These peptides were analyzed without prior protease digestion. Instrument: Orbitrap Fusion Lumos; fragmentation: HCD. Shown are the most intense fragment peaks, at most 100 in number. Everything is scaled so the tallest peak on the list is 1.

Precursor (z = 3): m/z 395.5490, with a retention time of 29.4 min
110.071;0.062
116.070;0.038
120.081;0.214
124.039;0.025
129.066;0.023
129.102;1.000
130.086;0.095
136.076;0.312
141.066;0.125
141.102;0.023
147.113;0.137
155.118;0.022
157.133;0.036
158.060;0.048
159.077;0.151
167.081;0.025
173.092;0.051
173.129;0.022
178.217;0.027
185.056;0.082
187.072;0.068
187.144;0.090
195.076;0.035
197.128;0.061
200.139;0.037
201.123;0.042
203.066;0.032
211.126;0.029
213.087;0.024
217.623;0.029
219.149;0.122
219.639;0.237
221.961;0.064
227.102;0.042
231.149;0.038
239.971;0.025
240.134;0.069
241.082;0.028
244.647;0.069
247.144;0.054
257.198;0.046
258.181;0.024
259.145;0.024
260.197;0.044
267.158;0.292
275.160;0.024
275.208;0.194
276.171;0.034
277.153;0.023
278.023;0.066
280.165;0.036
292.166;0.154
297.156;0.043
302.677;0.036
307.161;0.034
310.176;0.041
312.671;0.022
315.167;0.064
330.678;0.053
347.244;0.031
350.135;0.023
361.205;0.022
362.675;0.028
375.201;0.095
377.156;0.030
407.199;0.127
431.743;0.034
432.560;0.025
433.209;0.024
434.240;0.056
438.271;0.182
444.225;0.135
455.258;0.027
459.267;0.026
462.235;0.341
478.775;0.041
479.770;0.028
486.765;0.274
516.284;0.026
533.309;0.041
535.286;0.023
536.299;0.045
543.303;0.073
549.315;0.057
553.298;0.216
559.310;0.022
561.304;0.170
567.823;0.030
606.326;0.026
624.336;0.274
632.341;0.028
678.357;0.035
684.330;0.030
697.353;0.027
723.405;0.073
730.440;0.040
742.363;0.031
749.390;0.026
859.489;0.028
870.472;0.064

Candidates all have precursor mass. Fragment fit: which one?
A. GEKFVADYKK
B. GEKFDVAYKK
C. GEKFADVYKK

A (GEKFVADYKK). b and y ions with a match: 15 for A, 9 for B and 9 for C.

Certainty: 0.99
Identified fragments:
m/z 147.113: y1
m/z 275.208: y2
m/z 438.271: y3
m/z 219.639: y3^2
m/z 553.298: y4
m/z 277.153: y4^2
m/z 624.336: y5
m/z 312.671: y5^2
m/z 723.405: y6
m/z 870.472: y7
m/z 187.072: b2
m/z 315.167: b3
m/z 462.235: b4
m/z 561.304: b5
m/z 632.341: b6
m/z 129.102: y1-H2O
m/z 130.086: y1-NH3
m/z 257.198: y2-H2O
m/z 258.181: y2-NH3
m/z 211.126: y3-NH3^2
m/z 535.286: y4-H2O
m/z 606.326: y5-H2O
m/z 297.156: b3-H2O
m/z 444.225: b4-H2O
m/z 159.077: a2
m/z 434.240: a4
m/z 533.309: a5
m/z 219.149: int FV-CO
m/z 247.144: int FV
m/z 276.171: int KF
m/z 292.166: int YK
m/z 350.135: int ADY
m/z 433.209: int FVAD
m/z 120.081: imm. F
m/z 136.076: imm. Y